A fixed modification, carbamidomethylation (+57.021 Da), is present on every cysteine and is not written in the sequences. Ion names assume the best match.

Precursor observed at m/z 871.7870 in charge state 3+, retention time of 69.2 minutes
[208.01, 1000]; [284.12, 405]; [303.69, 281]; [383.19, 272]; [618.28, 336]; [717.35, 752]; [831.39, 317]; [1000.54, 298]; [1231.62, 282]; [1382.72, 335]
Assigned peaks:
618.28  y7+
717.35  y8+
1000.54  y11+
1382.72  y15+
1231.62  b12+
284.12  internal-PGE
383.19  internal-PGEV
Shortlist:
#1 VTAIDGADFDLLPGEVLAVVGDNGAGK, probability 0.60

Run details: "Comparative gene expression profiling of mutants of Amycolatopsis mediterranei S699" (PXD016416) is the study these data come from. Sampled organism(s): Amycolatopsis mediterranei S699. The peptides result from digestion with trypsin. Instrument for these spectra: Q Exactive.